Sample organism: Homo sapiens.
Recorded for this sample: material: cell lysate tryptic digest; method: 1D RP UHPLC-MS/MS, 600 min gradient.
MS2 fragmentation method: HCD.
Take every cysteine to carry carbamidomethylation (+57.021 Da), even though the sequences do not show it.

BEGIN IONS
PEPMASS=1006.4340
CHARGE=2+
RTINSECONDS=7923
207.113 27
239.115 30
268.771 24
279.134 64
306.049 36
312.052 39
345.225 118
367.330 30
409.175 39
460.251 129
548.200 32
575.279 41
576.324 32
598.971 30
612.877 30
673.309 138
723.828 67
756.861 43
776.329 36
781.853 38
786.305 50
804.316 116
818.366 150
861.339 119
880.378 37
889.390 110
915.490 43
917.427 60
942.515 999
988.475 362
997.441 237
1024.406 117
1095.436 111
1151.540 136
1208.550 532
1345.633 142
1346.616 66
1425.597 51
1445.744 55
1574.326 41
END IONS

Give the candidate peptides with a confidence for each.
SFTDDTHGYAVNEDDVAR 0.99

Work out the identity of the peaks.
- 207.113: a2
- 239.115: internal-TH
- 345.225: y3
- 460.251: y4
- 548.200: b5-H2O
- 575.279: y5
- 673.309: y12++
- 723.828: y13++
- 786.305: b7-H2O
- 804.316: b7
- 818.366: y7
- 861.339: b8
- 880.378: y16-H2O++
- 889.390: y16++
- 917.427: y8
- 988.475: y9
- 997.441: precursor-H2O++
- 1024.406: b9
- 1095.436: b10
- 1151.540: y10
- 1208.550: y11
- 1345.633: y12